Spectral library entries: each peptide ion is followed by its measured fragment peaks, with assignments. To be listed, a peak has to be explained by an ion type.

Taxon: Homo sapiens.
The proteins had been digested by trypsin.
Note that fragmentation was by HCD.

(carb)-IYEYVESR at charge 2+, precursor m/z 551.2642
84.045 6 imm E-H2O
86.097 75 imm L/I
102.055 8 imm E
112.087 3 imm R-NH3
129.102 100 a1
136.076 92 imm Y
157.097 33 b1
158.092 5 y1-NH3
175.119 23 y1
229.120 1 internal VE
245.125 5 y2-NH3
262.151 35 y2
265.119 11 internal YE-CO
293.113 22 internal YE
320.160 13 b2
373.184 2 y3-H2O
374.169 3 y3-NH3
391.194 10 y3
456.177 6 internal YEY
490.262 14 y4
653.324 37 y5
764.357 2 y6-H2O
782.365 27 y6
945.429 31 y7
Reliability: 99%

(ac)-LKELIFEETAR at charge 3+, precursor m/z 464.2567
102.055 24 imm E
120.081 100 imm F
128.107 14 a1
175.120 21 y1
229.131 4 y2-NH3
243.137 7 internal EL
246.158 15 y2
249.126 12 internal FE-CO
266.188 4 b2-H2O
277.121 9 internal FE
284.200 6 b2
347.205 32 y3
367.682 5 y6-H2O^2+
371.234 6 internal KEL
413.243 19 b3
476.248 67 y4
508.316 11 b4-H2O
526.326 24 b4
587.282 17 y5-H2O
605.292 77 y5
752.361 56 y6
Reliability: 99%

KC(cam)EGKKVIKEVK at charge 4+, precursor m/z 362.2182
102.055 7 imm E
129.102 100 y1-H2O
130.086 16 y1-NH3
147.113 20 y1
179.111 3 y3-H2O^2+
246.181 14 y2
272.107 3 b2-NH3
343.565 11 y9^3+
357.214 16 y3-H2O
357.962 63 prec-NH3^4+
358.212 51 prec-NH3^4+ isotope
375.225 4 y3
401.148 3 b3-NH3
433.920 2 b11^3+
439.926 12 y11^3+
503.319 9 y4
616.402 3 y5
Reliability: 99%

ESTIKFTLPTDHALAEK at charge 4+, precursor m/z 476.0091
102.055 20 a1
110.072 7 imm H
120.081 62 imm F
129.102 44 y1-H2O
130.086 16 y1-NH3
147.113 23 y1
185.128 7 internal AL
187.144 12 internal TI-CO
189.087 5 a2
215.139 6 internal TI
258.143 7 y2-H2O
314.134 5 internal PTD
327.839 27 y9^3+
334.689 6 y6^2+
377.217 6 internal KFT
385.207 8 internal ALAE
395.211 9 b7-H2O^2+
413.202 8 b4-H2O
442.727 12 y8^2+
482.251 6 y9-H2O^2+
491.254 100 y9^2+
522.230 8 internal PTDHA
531.317 6 y5
668.369 6 y6
688.367 10 b6-H2O
783.398 8 y7
789.414 23 b7-H2O
807.423 7 b7
884.447 13 y8
Reliability: 99%

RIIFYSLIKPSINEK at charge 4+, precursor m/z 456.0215
120.081 99 imm F
129.102 68 y1-H2O
130.086 7 y1-NH3
136.076 99 imm Y
147.113 8 y1
173.129 22 internal SL-CO
201.123 17 internal SL
242.185 12 internal IK
251.102 2 internal YS
253.166 3 b2-NH3
258.145 2 y2-H2O
270.193 14 b2
314.208 3 internal SLI
355.281 14 a3
383.277 56 b3
390.200 7 y3
502.351 22 a4
530.345 100 b4
541.260 3 internal PSINE
564.829 10 y10^2+
572.302 2 y5-H2O
665.411 3 a5
669.358 6 y6-H2O
670.351 6 y6-NH3
687.368 67 y6
693.412 13 b5
762.431 2 b6-H2O
815.469 8 y7
928.544 2 y8
Reliability: 99%